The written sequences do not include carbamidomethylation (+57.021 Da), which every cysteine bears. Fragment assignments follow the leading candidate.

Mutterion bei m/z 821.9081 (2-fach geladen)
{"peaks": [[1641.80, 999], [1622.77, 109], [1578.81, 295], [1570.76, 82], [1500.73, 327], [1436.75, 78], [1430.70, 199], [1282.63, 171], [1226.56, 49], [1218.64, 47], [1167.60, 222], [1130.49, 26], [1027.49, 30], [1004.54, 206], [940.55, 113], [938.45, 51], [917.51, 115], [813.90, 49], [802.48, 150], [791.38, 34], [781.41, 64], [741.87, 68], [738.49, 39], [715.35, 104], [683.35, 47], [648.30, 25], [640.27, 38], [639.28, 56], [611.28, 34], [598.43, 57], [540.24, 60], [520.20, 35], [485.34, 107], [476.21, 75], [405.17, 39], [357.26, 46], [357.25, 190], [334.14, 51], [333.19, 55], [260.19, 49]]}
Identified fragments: 260.19 -> y(2) +LK, 357.25 -> y(3) +P, 485.34 -> y(4) +K, 598.43 -> y(5) +I, 802.48 -> y(7) +GM[Oxidation], 917.51 -> y(8) +D, 1004.54 -> y(9) +S, 1167.60 -> y(10) +Y, 1282.63 -> y(11) +D, 715.35 -> y(12)²⁺ +F, 1500.73 -> y(13) +A, 476.21 -> b(5), 639.28 -> b(6) +Y, 940.55 -> y(9)-CH4SO, 683.35 -> y(12)-CH4SO²⁺, 741.87 -> y(13)-H2O²⁺, 611.28 -> a(6), 334.14 -> internal AFD, 405.17 -> internal AAFD
Ranked matches:
1. AAAFDYSDGM[Oxidation]IKPLK 99%
Modified residues: oxidation on M10; Formula: C74H115N17O23S; Calculated monoisotopic mass: 1641.8072 Da; Error: -3.4 ppm; Explained intensity: 48%; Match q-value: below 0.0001; Measured neutral mass: 1641.802 Da; Order not fixed by the main ion series: G9-M10, L14-K15

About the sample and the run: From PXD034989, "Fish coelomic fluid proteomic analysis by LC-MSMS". Enzyme used for proteolysis: trypsin. MS used: timsTOF Pro.